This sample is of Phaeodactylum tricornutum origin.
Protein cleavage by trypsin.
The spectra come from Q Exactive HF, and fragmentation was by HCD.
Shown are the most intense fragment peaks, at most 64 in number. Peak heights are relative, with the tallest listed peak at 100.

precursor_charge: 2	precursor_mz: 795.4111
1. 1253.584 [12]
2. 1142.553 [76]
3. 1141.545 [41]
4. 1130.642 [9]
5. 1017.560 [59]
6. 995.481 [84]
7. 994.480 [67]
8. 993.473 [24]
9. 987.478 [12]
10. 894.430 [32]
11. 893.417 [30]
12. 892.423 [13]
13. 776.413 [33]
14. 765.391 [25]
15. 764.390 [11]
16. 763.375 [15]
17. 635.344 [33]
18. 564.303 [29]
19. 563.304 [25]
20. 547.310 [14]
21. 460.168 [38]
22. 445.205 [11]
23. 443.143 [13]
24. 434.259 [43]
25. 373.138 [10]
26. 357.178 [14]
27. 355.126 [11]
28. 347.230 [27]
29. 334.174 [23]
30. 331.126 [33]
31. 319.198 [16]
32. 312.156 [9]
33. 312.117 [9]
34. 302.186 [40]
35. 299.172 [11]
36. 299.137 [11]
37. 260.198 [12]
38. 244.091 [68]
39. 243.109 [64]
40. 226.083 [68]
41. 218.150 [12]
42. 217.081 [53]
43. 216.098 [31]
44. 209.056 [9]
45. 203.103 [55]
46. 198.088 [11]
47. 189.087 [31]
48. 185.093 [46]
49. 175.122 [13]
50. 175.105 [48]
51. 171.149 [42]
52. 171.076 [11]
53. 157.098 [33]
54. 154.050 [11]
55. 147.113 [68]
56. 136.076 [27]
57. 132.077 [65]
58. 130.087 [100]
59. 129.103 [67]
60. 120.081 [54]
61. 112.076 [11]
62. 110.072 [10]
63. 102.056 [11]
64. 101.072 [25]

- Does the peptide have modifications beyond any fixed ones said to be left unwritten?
  No modification to report.

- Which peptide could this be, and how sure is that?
  SENEILQTQLDTAK
Confidence: probable, 90%
Other possibilities: none

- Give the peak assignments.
  147.113 (y1), 218.150 (y2), 319.198 (y3), 547.310 (y5), 776.413 (y7), 1017.560 (y9), 1130.642 (y10), 217.081 (b2), 331.126 (b3), 460.168 (b4), 129.103 (y1-H2O), 130.087 (y1-NH3), 443.143 (b4-NH3), 189.087 (a2), 355.126 (internal-ENE-H2O), 357.178 (internal-NEI), 373.138 (internal-ENE), 101.072 (imm Q), 102.056 (imm E)

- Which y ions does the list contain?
  y1, y2, y3, y5, y7, y9 and y10.

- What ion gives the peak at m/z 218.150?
  That peak, m/z 218.150, is y2: the last 2 residues (AK), charge 1+.

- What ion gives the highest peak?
  The m/z 130.087 peak is y1-NH3, meaning the last residue (K), charge 1+ after loss of ammonia.

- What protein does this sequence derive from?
  Nucleoprotein TPR/MLP1 domain-containing protein (PHATRDRAFT_35556, B7FZR5), residues 1151 to 1164.